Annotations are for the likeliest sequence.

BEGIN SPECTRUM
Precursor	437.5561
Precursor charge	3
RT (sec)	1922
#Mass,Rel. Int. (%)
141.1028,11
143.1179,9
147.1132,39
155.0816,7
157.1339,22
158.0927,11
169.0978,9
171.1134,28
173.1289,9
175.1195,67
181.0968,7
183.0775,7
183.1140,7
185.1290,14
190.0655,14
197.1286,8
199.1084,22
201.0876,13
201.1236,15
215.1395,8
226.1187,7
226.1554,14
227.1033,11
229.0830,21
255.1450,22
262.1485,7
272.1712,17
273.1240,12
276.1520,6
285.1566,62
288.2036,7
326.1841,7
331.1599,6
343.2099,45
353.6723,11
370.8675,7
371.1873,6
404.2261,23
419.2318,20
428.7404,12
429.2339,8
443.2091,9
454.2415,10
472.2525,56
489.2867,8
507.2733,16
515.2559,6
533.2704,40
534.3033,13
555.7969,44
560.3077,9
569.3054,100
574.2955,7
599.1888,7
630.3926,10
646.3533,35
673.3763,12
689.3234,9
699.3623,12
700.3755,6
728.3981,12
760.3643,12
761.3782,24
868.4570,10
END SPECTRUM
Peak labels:
- 175.1195: y1
- 272.1712: y2
- 343.2099: y3
- 472.2525: y4
- 569.3054: y5
- 285.1566: y5++
- 868.4570: y8
- 443.2091: b3
- 158.0927: y1-NH3
- 255.1450: y2-NH3
- 326.1841: y3-NH3
- 454.2415: y4-H2O
- 276.1520: y5-H2O++
Peptide: C[Carbamidomethyl]PK[Carbamidomethyl]PTTPEAPR (confidence 0.45) / [Carbamidomethyl]-C[Carbamidomethyl]PKPTTPEAPR (confidence 0.25)
Precursor neutral mass: 1309.646 Da

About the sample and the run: Organism: Bombyx mori. Recorded for this sample: material: whole animal; time: pupa, day 3 post-pupation; stage: pupa. The protein sample was treated with trypsin for digestion. The instrument in this experiment was Orbitrap Exploris 480; ions were fragmented by HCD.